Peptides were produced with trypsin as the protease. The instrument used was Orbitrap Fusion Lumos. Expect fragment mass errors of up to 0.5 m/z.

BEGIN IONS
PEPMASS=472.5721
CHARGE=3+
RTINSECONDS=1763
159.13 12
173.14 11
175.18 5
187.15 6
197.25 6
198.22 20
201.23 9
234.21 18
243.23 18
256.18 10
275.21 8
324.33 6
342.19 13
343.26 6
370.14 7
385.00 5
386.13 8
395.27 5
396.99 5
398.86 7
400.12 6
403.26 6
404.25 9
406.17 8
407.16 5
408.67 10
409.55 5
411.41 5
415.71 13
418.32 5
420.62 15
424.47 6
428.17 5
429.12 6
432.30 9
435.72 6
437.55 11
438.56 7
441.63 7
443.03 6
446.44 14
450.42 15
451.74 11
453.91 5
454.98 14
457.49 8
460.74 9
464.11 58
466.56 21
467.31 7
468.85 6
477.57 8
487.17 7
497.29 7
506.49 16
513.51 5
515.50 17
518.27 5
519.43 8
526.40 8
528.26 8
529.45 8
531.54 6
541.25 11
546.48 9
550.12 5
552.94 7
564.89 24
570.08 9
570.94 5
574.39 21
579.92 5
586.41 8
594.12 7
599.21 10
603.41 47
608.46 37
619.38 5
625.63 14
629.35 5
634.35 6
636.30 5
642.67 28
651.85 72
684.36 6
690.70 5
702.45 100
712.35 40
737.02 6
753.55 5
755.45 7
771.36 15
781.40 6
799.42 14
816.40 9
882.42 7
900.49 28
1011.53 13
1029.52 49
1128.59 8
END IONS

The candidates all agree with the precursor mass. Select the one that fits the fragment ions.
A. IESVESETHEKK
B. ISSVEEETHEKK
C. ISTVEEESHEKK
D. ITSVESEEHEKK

Best fit: B
b and y ion matches: 11 for A, 17 for B, 8 for C and 8 for D.

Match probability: 99%
Fragment assignments: a2+ = 173.14, b2+ = 201.23, y2+ = 275.21, y6++ or y3-H2O+ = 386.13, y3+ = 404.25, y8++ = 515.50, y4+ = 541.25, y9++ = 564.89, y10++ = 608.46, y11++ = 651.85, y6+ = 771.36, y7+ = 900.49, y8+ = 1029.52, y9+ = 1128.59